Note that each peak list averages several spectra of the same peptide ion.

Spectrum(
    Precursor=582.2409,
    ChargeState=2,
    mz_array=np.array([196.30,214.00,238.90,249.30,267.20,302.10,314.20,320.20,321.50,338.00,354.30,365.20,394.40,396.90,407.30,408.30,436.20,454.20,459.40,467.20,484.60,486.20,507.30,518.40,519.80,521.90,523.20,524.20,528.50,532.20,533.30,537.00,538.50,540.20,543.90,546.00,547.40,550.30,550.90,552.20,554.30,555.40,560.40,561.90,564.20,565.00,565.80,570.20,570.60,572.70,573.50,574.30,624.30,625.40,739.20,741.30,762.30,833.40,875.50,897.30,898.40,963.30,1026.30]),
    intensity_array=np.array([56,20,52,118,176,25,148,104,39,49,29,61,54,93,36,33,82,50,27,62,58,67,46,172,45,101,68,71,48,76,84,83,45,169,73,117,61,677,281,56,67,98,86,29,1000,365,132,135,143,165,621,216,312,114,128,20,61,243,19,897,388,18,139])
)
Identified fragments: 436.20 = y3+ +M[+15.9949]NR | 523.20 = y4+ +S | 624.30 = y5+ +T | 739.20 = y6+ +D | 897.30 = y8+ +AS | 1026.30 = y9+ +E | 267.20 = b2+ +HE | 338.00 = b3+ +A | 540.20 = b5+ +SD | 320.20 = b3-H2O+ | 407.30 = b4-H2O+ | 573.50 = parent-H2O++ | 625.40 = y5+ isotope | 898.40 = y8+ isotope
Putative peptide: HEASDTSM[+15.9949]NR
Reliability: secure, 99%
Formula: C43H70N16O20S; Theoretical neutral mass: 1162.4673 Da; Explained intensity: 36%; Protein match: Protein sak1 (sak1, P48383); Protein positions: 591-600; Species: Schizosaccharomyces pombe

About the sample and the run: The specimen is from Schizosaccharomyces pombe. Fragmentation | CID. MS2 resolution: low (0.5 m/z tolerance).